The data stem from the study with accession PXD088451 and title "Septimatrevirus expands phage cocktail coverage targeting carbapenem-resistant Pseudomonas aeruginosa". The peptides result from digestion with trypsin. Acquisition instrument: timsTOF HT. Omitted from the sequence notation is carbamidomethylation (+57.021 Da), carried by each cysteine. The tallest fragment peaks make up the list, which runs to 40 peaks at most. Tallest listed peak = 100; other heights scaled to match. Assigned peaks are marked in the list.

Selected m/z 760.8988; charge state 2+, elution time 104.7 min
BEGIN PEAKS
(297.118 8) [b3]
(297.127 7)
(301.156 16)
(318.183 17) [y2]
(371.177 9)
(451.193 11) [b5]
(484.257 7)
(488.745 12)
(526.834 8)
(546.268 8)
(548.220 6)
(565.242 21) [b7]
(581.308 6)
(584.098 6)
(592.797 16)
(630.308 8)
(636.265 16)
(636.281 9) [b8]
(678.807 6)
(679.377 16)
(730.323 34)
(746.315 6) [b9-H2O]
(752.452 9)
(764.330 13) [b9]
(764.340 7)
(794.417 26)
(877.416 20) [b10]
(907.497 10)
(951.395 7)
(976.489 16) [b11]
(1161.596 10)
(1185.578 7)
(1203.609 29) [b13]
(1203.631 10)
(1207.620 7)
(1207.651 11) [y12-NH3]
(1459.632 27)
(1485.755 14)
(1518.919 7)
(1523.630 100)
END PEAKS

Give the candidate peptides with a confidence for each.
[Gln->pyro-Glu]-QANPGGGAQLVNLWL
Confidence: confident, 99%

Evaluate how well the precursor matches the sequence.
From the calculated m/z, 760.8964, an error of +3.1 ppm follows.

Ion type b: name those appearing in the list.
b3, b5, b7, b8, b9, b10, b11 and b13.

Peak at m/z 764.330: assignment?
The peak at m/z 764.330 is b9: the first 9 residues (QANPGGGAQ), charge 1+.